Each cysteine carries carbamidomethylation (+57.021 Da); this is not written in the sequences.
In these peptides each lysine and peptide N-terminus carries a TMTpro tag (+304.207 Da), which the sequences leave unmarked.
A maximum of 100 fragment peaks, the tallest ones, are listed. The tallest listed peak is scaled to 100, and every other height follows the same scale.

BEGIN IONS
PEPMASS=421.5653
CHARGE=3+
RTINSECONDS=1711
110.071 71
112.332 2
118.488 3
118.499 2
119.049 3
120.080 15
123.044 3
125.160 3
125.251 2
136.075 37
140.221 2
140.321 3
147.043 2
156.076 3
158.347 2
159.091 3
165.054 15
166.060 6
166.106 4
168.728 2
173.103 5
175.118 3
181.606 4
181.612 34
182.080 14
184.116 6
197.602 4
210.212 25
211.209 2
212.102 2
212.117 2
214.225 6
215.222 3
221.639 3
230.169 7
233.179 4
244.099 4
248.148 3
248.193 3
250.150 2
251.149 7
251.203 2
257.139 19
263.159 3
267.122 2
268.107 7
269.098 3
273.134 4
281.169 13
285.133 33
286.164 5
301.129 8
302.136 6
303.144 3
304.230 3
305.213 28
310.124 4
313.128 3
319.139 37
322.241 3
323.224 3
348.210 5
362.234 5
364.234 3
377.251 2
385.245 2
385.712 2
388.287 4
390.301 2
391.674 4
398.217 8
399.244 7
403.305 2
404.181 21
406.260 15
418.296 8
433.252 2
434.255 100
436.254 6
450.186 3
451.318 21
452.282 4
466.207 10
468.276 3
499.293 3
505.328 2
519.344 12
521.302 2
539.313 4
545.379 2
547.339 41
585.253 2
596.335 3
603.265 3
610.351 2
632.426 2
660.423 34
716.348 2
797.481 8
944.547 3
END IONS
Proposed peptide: EILHFHY [0.99]
Calculated mass: 1261.6780 Da
Share of listed intensity explained: 60%
Bonds covered: 6 of 6
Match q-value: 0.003
Protein: Tyrosine-protein phosphatase non-receptor type 1 (PTPN1, P18031)
Neutral mass: 1261.674 Da
Specificity: one end was not made by the enzyme
Ion assignments: Imm-H at 110.071; Imm-F at 120.080; Imm-Y at 136.075; y1 at 182.080; internal LH at 251.149; internal HF-CO at 257.139; internal HF at 285.133; y2-H2O at 301.129; y4^2 at 302.136; intact tag at 305.213; y2 at 319.139; internal ILH at 364.234; internal LHF at 398.217; b4^2 at 399.244; a1 at 406.260; b1 at 434.255; y3 at 466.207; a2 at 519.344; b2 at 547.339; y4-H2O at 585.253; y4 at 603.265; a3 at 632.426; b3 at 660.423; y5 at 716.348; b4 at 797.481; b5 at 944.547

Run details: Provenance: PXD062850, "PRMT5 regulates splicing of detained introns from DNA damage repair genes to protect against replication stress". The origin of the sample is Homo sapiens. Recorded for this sample: material: Merkel cell carcinoma cells. Proteins were digested with trypsin. Instrument = Orbitrap Eclipse; fragmentation = HCD.